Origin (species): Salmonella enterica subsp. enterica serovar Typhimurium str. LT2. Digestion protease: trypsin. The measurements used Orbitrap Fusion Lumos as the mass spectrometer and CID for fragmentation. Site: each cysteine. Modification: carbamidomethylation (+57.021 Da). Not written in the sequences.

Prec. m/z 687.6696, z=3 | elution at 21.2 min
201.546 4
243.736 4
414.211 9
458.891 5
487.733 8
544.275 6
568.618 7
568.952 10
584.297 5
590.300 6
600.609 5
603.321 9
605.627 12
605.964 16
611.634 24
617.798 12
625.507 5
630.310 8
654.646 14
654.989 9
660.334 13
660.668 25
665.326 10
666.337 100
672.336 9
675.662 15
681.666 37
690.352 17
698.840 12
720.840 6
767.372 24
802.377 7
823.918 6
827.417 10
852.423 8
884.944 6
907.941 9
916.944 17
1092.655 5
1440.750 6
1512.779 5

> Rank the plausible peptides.
VEEGLHHTAIM[+15.9949]HSQNVSR - high, 99%

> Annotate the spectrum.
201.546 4 [?]
243.736 4 [?]
414.211 9 [y7++]
458.891 5 [?]
487.733 8 [b9++]
544.275 6 [b10++]
568.618 7 [y15+++]
568.952 10 [y15+++ isotope]
584.297 5 [?]
590.300 6 [?]
600.609 5 [?]
603.321 9 [y5]
605.627 12 [?]
605.964 16 [?]
611.634 24 [y16+++]
617.798 12 [b11++]
625.507 5 [?]
630.310 8 [y11++]
654.646 14 [y17+++]
654.989 9 [?]
660.334 13 [?]
660.668 25 [?]
665.326 10 [b6]
666.337 100 [precursor-CH4SO+++]
672.336 9 [y6-H2O]
675.662 15 [?]
681.666 37 [precursor-H2O+++]
690.352 17 [y6]
698.840 12 [y12++]
720.840 6 [b13-H2O++]
767.372 24 [y13++]
802.377 7 [b7]
823.918 6 [y14++]
827.417 10 [y7]
852.423 8 [y15++]
884.944 6 [y16-CH4SO++]
907.941 9 [y16-H2O++]
916.944 17 [y16++]
1092.655 5 [?]
1440.750 6 [?]
1512.779 5 [?]